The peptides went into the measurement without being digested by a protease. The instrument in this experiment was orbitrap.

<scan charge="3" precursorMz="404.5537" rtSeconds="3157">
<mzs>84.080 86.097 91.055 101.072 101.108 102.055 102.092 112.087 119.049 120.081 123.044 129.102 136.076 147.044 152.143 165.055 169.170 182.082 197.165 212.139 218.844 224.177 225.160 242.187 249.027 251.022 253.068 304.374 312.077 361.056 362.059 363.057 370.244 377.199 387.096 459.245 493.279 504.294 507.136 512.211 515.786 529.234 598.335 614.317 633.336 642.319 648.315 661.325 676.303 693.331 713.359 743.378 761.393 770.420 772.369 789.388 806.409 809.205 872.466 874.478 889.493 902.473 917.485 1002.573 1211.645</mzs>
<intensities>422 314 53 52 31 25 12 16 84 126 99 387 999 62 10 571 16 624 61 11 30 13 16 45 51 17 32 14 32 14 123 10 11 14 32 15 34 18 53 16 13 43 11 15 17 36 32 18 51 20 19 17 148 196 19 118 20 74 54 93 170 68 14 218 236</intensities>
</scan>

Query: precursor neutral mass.
Using (m/z − 1.00728) × 3, the mass is 1210.639 Da.

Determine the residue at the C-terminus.
Residue: tyrosine (Y).

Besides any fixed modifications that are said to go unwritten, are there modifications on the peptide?
Negative.

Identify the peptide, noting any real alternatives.
KLQEDRFLY - confident, 99%

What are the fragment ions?
immonium K-NH3 (84.080) | immonium L/I (86.097) | immonium Q (101.072) | a1+ (101.108) | immonium E (102.055) | immonium R-NH3 (112.087) | immonium F (120.081) | immonium Y (136.076) | y1+ (182.082) | b2-H2O+ (224.177) | b2-NH3+ (225.160) | b2+ (242.187) | b3+ (370.244) | b6-NH3++ (377.199) | b7++ (459.245) | b8++ (515.786) | internal QEDR (529.234) | y4+ (598.335) | b5+ (614.317) | y5+ (713.359) | b6+ (770.420) | a7+ (889.493) | b7+ (917.485) | p+ (1211.645)

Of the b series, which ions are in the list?
b2, b3, b5, b6, b7 and b8.

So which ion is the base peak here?
That's immonium Y at m/z 136.076, in other words the immonium ion of tyrosine.

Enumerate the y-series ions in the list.
y1, y4 and y5.

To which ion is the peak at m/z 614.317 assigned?
You are looking at b5+ at m/z 614.317, which corresponds to the first 5 residues (KLQED), charge 1+.